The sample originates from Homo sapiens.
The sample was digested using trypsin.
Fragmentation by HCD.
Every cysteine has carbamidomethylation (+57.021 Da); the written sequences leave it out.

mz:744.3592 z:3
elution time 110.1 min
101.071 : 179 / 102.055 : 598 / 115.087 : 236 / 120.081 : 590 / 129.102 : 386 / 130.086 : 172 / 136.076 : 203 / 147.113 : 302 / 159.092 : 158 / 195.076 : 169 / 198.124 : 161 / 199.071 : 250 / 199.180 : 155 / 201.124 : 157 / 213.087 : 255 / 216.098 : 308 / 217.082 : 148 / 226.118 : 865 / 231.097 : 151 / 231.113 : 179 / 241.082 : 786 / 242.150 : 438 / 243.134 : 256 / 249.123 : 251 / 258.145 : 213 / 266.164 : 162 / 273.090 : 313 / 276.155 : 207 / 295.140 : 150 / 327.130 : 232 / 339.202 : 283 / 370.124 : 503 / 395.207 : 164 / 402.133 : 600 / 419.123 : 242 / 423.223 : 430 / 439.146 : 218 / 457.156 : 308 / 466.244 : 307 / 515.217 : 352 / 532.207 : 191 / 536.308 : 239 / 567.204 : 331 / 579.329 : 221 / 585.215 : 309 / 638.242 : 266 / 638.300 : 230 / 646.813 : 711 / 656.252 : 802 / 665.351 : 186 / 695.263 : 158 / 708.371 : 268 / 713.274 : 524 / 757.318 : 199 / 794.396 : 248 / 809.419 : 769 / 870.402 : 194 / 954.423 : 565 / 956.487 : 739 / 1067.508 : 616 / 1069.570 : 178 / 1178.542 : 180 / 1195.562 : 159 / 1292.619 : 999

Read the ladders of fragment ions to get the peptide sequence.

At charge 3+, a precursor m/z of 744.3592 gives a neutral mass of 2230.056 Da.

y ladder from the C-terminus, baseline water + proton = 19.018:
y1 147.113: +128.095 = K
y2 276.155: +129.042 = E
y3 423.223: +147.068 = F
y4 536.308: +113.085 = L/I
y5 665.351: +129.043 = E
y6 794.396: +129.045 = E
y7 954.423: +160.027 = C(+57.02)
y8 1067.508: +113.085 = L/I
y9 1195.562: +128.054 = Q
y10 1292.619: +97.057 = P
Final y -> MH+: 938.44 = an open gap

b series from the N-terminal end, starting value H+ (1.007):
b 241.082: +240.075 = an open gap
b 370.124: +129.042 = E
b 457.156: +87.032 = S
b 585.215: +128.059 = Q
b 656.252: +71.037 = A
b 713.274: +57.022 = G

Across the two ladders, b 713.274 to the complement of y 1292.619: 226.18 = tentatively L/I + L/I

That gives (240.075 Da)ESQAG(226.18 Da)PQLCEELFEK; these steps do not settle the rest. Read L as L or I.

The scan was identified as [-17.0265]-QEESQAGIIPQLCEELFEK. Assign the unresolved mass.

240.075 = [-17.0265]-QE (calculated 240.075)
226.18 = II (calculated 226.168)
Total: 2230.046 Da calculated, 2230.056 Da from the precursor.

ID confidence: 99%
What each peak is: 101.071 immonium Q, 102.055 immonium E, 120.081 immonium F, 129.102 y1-H2O, 130.086 y1-NH3, 147.113 y1, 198.124 PQ-CO internal, 199.071 ES-H2O internal, 213.087 a2, 216.098 SQ internal, 217.082 ES internal, 226.118 PQ internal, 241.082 b2, 242.150 QL internal, 243.134 EL internal, 258.145 y2-H2O, 276.155 y2, 339.202 IPQ internal, 370.124 b3, 419.123 CEE internal, 423.223 y3, 439.146 b4-H2O, 457.156 b4, 532.207 LCEE internal, 536.308 y4, 567.204 b5-H2O, 585.215 b5, 638.242 b6-H2O, 638.300 y10-NH3²⁺, 646.813 y10²⁺, 656.252 b6, 665.351 y5, 695.263 b7-H2O, 713.274 b7, 757.318 PQLCEE internal, 794.396 y6, 954.423 y7, 1067.508 y8, 1178.542 y9-NH3, 1195.562 y9, 1292.619 y10